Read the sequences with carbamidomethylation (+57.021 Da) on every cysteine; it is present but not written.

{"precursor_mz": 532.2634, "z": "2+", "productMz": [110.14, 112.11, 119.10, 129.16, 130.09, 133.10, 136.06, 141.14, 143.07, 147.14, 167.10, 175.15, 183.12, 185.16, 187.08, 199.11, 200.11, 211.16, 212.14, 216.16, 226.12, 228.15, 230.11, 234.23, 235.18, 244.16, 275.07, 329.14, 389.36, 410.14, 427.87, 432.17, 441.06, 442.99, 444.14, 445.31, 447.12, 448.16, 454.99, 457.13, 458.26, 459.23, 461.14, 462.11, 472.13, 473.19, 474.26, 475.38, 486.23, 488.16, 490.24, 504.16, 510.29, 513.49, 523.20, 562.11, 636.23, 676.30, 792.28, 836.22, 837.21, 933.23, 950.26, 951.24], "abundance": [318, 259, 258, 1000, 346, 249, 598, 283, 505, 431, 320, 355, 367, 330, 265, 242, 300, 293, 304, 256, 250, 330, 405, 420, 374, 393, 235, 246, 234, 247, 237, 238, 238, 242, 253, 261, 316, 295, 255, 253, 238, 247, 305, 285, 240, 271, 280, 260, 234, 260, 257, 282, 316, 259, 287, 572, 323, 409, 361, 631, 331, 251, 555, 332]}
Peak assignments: y1 +K 147.14, y2 +S 234.23, y4 +NL 461.14, y5 +T 562.11, y6 +N 676.30, y7 +C 836.22, y8 +N 950.26, b2 +IN 228.15, y2-H2O 216.16, y3-H2O 329.14, y4-NH3 444.14, b2-NH3 211.16, a2 200.11, parent-H2O++ 523.20, y7 13C 837.21, y8 13C 951.24
Possible peptides:
1) INCNTNLSK, probability 0.99
Mods: only the fixed ones | Elemental formula: C42H74N14O16S | Calculated mass: 1062.5128 Da | Mass error: -0.5 ppm | Explained intensity: 29% | Bonds covered: 7 of 8

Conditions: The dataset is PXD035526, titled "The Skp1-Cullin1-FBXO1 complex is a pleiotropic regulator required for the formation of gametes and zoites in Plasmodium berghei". The specimen is from Plasmodium berghei anka. Sample details: strain: ANKA; extract: anti-HA co-immunoprecipitation. The fragment scans are low resolution (about ±0.5 m/z).